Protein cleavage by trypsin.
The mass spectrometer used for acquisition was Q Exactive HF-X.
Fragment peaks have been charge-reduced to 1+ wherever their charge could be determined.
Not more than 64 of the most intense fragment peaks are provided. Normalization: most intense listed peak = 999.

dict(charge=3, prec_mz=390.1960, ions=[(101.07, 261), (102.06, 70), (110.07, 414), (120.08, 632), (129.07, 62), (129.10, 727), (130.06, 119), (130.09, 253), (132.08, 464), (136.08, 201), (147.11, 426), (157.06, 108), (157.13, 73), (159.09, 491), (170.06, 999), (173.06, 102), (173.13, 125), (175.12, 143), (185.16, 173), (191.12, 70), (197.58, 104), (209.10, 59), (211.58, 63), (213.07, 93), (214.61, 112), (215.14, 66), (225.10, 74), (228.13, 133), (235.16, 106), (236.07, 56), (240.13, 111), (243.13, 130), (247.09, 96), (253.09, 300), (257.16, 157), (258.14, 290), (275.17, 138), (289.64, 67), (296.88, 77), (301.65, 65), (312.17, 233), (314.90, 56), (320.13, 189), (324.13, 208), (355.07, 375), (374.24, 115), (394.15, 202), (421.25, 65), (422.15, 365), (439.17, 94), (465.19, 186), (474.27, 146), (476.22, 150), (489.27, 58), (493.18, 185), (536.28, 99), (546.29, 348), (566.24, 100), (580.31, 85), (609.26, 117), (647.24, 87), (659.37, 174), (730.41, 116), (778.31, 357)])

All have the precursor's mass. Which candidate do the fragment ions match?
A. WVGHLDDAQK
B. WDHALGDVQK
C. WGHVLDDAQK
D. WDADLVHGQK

B. Count the b and y ions that match: 2 for A, 8 for B, 2 for C and 2 for D.

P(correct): 99%
Marked peaks:
* 101.07 = imm(Q)
* 110.07 = imm(H)
* 129.10 = y1-H2O
* 130.09 = y1-NH3
* 147.11 = y1
* 159.09 = imm(W)
* 257.16 = y2-H2O
* 258.14 = y2-NH3
* 275.17 = y2
* 324.13 = DHA internal
* 374.24 = y3
* 439.17 = b3
* 489.27 = y4
* 546.29 = y5
* 659.37 = y6
* 730.41 = y7